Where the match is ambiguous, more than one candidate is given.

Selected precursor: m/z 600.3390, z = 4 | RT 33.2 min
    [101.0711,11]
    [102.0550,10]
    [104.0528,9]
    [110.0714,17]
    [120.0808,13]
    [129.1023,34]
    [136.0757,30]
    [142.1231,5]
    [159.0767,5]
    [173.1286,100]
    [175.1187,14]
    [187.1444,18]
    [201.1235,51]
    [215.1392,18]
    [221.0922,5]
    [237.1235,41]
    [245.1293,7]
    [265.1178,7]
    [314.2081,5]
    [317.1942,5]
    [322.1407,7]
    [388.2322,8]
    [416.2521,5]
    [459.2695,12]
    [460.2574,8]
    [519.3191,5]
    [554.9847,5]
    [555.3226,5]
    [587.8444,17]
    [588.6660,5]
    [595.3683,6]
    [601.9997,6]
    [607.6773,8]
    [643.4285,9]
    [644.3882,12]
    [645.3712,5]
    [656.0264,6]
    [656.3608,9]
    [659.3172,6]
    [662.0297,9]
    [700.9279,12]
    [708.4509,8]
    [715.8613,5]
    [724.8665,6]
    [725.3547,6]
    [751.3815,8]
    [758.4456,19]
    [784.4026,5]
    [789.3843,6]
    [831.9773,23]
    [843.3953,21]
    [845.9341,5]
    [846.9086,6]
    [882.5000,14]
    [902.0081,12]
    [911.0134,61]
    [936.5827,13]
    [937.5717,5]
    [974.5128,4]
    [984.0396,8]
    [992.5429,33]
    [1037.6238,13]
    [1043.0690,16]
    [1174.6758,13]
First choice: TVITYGTFDLLHTGHVNLLKR (confident)
Modified residues: none
Elemental formula: C110H176N30O30
Monoisotopic mass: 2397.3169 Da
Matched intensity: 74%
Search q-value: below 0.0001
Protein: Cytidyltransferase-related domain protein (Amuc_1747, B2UMK9)
Precursor neutral mass: 2397.327 Da
Peak labels: {"173.1286": "a2", "911.0134": "y16²⁺", "201.1235": "b2", "237.1235": "internal TY-CO", "992.5429": "y17²⁺", "136.0757": "Imm-Y", "831.9773": "y14²⁺", "758.4456": "y13²⁺", "215.1392": "internal IT", "187.1444": "internal IT-CO", "587.8444": "y10²⁺", "110.0714": "Imm-H", "1043.0690": "y18²⁺", "882.5000": "y15²⁺", "175.1187": "y1", "1174.6758": "y10", "120.0808": "Imm-F", "1037.6238": "y9", "936.5827": "y8", "700.9279": "y12²⁺", "902.0081": "y16-H2O²⁺", "644.3882": "y11²⁺", "643.4285": "y5", "662.0297": "y17³⁺", "984.0396": "y17-NH3²⁺", "607.6773": "y16³⁺", "751.3815": "b14-H2O²⁺", "322.1407": "internal TYG", "265.1178": "internal TY", "159.0767": "internal GT", "314.2081": "b3", "555.3226": "y14³⁺ iso1", "519.3191": "y9²⁺", "554.9847": "y14³⁺", "588.6660": "y15³⁺", "221.0922": "internal YG"}

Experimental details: Sampled organism(s): Akkermansia muciniphila ATCC BAA-835. Conditions of this sample: strain: MucT (ATCC BAA-835); material: cells; medium: basal medium; treatment: vehicle control; time: 12 h. Digestion: trypsin. Spectra from Orbitrap Exploris 480, fragmentation method HCD.